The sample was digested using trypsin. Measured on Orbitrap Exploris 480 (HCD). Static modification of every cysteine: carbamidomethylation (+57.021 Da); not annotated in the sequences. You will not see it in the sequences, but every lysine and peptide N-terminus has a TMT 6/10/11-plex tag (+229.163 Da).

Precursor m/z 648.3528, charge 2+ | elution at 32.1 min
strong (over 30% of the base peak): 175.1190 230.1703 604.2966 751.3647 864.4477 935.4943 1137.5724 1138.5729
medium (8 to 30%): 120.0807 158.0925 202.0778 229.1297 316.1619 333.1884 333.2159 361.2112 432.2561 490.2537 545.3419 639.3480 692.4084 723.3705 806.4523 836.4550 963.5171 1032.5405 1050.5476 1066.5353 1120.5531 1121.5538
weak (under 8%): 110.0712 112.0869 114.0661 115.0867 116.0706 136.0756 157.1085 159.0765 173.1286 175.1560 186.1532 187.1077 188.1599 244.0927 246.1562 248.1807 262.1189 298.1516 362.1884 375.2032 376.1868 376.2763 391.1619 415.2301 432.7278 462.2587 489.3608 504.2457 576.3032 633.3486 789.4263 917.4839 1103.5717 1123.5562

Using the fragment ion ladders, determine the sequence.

The uncharged mass of the precursor at m/z 648.3528 (2+) is 1294.691 Da.

y ladder, starting at 19.018 for water plus a proton, read from the C-terminus:
y1 175.1190: +156.1012 = R
y2 246.1562: +71.0372 = A
y3 333.1884: +87.0322 = S
y4 432.2561: +99.0677 = V
y5 545.3419: +113.0858 = L/I
y6 692.4084: +147.0665 = F
y7 806.4523: +114.0439 = N
y8 935.4943: +129.0420 = E
Last y ion to whole peptide (MH+): 360.20 = M with the terminal +229.16

From a start of one proton (1.007), the b ions read from the N-terminal end:
b1 361.2112: +360.2039 = M with the terminal +229.16
b2 490.2537: +129.0425 = E
b3 604.2966: +114.0429 = N
b4 751.3647: +147.0681 = F
b5 864.4477: +113.0830 = L/I
b6 963.5171: +99.0694 = V
b7 1050.5476: +87.0305 = S
From: last b ion; to: whole peptide (MH+ - H2O); difference: 227.14 = perhaps A + R, or L/I + N, or Q + V (order unknown)

Match: MENFIVSAR, calculated mass 1294.691 Da. Note that the steps do not separate L from I.

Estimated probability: 99%
Matched peaks:
112.0869,immonium R-NH3
120.0807,immonium F
157.1085,y1-H2O
158.0925,y1-NH3
159.0765,int SA
175.1190,y1
187.1077,int VS
229.1297,y2-NH3
230.1703,intact tag
244.0927,int EN
246.1562,y2
262.1189,int NF
316.1619,y3-NH3
333.1884,y3
333.2159,a1
361.2112,b1
375.2032,int NFI
391.1619,int ENF
415.2301,y4-NH3
432.2561,y4
462.2587,a2
490.2537,b2
504.2457,int ENFI
545.3419,y5
576.3032,a3
604.2966,b3
639.3480,prec-H2O++
692.4084,y6
723.3705,a4
751.3647,b4
789.4263,y7-NH3
806.4523,y7
836.4550,a5
864.4477,b5
917.4839,y8-H2O
935.4943,y8
963.5171,b6
1032.5405,b7-H2O
1050.5476,b7
1103.5717,b8-H2O